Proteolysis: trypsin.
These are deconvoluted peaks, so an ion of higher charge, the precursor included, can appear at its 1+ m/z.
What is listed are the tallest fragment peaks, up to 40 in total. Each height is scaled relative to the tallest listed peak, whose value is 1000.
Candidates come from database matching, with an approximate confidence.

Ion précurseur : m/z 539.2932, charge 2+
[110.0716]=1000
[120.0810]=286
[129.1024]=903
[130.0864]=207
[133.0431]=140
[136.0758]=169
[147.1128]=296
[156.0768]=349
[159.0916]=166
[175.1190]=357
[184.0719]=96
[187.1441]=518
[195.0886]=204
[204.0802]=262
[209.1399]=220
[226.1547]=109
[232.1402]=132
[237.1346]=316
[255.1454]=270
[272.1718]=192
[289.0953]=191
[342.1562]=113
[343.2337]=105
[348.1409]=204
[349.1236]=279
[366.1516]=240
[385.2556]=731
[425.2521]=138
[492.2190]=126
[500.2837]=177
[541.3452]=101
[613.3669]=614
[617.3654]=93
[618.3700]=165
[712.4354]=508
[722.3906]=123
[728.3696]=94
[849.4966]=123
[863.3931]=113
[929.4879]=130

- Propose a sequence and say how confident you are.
  NNHVIDLPR
Posterior probability: 99%
Other contenders: none close

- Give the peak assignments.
  110.07 Imm-H, 175.12 y_1, 209.14 int. HV-CO, 237.13 int. HV, 255.15 y_2-NH3, 272.17 y_2, 348.14 b_3-H2O, 349.12 b_3-NH3, 366.15 b_3, 385.26 y_3, 425.25 y_7²⁺, 500.28 y_4, 613.37 y_5, 712.44 y_6, 849.50 y_7

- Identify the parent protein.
  Cytokine receptor (LOC118281769, A0A9R0ETD7, Spodoptera frugiperda), residues 507 to 515 (not unique: other genes encoding it, 2).

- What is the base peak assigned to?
  The annotation at m/z 110.0716 is Imm-H, which stands for the immonium ion of histidine.